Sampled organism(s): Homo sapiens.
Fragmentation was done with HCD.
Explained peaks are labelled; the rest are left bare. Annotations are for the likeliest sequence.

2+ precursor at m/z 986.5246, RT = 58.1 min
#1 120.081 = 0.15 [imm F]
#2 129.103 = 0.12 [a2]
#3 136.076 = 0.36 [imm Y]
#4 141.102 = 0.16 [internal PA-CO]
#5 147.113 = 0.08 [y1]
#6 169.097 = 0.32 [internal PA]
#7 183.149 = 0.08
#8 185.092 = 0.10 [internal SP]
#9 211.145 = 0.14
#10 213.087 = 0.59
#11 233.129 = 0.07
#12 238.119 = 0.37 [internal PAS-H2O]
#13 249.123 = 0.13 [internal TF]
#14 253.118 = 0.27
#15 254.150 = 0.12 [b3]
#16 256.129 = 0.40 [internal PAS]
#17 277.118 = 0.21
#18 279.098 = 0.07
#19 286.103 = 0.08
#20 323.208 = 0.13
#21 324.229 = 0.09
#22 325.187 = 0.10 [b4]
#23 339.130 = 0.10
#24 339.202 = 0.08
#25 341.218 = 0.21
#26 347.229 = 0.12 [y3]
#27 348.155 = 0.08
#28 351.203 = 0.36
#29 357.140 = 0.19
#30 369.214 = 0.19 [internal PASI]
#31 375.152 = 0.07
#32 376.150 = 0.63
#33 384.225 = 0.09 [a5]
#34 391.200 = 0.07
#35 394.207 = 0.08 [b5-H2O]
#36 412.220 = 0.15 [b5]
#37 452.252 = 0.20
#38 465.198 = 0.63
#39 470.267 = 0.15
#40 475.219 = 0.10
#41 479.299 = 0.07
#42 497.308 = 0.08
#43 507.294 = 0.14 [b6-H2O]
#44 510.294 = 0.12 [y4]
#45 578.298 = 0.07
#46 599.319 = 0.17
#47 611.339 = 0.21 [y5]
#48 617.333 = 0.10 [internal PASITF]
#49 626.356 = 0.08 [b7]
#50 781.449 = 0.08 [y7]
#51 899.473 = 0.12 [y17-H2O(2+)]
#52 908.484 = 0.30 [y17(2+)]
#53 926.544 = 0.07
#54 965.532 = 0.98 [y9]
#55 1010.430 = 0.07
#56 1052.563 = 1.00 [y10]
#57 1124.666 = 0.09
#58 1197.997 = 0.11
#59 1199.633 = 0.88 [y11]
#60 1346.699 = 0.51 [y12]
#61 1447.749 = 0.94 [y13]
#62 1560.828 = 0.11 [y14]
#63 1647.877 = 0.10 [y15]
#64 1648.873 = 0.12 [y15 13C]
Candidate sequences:
* GVPASITFFSPSGLTYSLK (very high)
Modifications: none; Elemental formula: C93H142N20O27; Intensity explained: 62%; Backbone bonds with an ion: 14 of 18; Source protein: Uroporphyrinogen-III synthase (Mgu, P10746); Residues: 188-206; Order not shown by the fragments: G1-V2, P11-S12, G13-L14, S17-L18